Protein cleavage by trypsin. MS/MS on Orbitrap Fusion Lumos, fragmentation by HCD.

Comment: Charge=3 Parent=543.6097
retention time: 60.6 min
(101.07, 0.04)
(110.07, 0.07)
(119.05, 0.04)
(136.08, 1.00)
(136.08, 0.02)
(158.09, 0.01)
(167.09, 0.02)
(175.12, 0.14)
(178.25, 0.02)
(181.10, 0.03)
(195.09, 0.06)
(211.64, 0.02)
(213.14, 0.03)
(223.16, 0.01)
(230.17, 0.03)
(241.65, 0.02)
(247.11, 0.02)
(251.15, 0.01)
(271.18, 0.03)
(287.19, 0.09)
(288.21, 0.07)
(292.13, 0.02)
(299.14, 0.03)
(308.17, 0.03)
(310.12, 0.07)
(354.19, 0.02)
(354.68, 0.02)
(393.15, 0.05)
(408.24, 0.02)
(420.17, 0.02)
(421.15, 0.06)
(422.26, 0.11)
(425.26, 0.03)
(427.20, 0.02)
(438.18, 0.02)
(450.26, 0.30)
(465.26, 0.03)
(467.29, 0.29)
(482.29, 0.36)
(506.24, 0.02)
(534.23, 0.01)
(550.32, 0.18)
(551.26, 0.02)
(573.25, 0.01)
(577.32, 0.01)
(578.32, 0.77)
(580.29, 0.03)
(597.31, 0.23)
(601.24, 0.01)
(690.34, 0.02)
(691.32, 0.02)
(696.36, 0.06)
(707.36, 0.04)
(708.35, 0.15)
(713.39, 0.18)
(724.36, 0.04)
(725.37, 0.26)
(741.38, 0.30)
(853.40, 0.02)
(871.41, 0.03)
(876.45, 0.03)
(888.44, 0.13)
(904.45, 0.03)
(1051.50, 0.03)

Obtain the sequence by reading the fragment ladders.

The precursor appears at m/z 543.6097 with charge 3+; its neutral mass is 1627.807 Da.

y ladder as read from the C-terminus, with water plus a proton (19.018) as the base:
y1 175.12: +156.10 = R
y2 288.21: +113.09 = L/I
y3 425.26: +137.05 = H
y4 482.29: +57.03 = G
y5 597.31: +115.02 = D
y6 725.37: +128.06 = Q
y7 888.44: +163.07 = Y
y8 1051.50: +163.06 = Y
Difference between MH+ and the last y ion: 577.31 = unidentified residues

The b series goes from the N-terminus, and its starting value is a proton (1.007):
b1 287.19: +286.18 = G with the terminal +229.16
b2 450.26: +163.07 = Y
b3 578.32: +128.06 = Q
b4 741.38: +163.06 = Y
b5 904.45: +163.07 = Y

We match the spectrum to [+229.1629]-GYQYYQDGHIR, calculated mass 1627.795 Da. The ladders do not distinguish L from I.

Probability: 99%
Peaks accounted for: 101.07 is imm. Q, 110.07 is imm. H, 136.08 is imm. Y, 158.09 is y1-NH3, 167.09 is int GH-CO, 175.12 is y1, 195.09 is int GH, 213.14 is y3^2, 223.16 is int HI-CO, 230.17 is cleaved tag, 241.65 is y4^2, 251.15 is int HI, 271.18 is y2-NH3, 287.19 is b1, 288.21 is y2, 292.13 is int YQ, 308.17 is int GHI, 310.12 is int DGH, 354.19 is y6-H2O^2, 354.68 is y6-NH3^2, 408.24 is y3-NH3, 422.26 is a2, 425.26 is y3, 438.18 is int QDGH, 450.26 is b2, 465.26 is y4-NH3, 482.29 is y4, 550.32 is a3, 578.32 is b3, 580.29 is y5-NH3, 597.31 is y5, 707.36 is y6-H2O, 708.35 is y6-NH3, 713.39 is a4, 724.36 is b4-NH3, 725.37 is y6, 741.38 is b4, 871.41 is y7-NH3, 876.45 is a5, 888.44 is y7, 904.45 is b5, 1051.50 is y8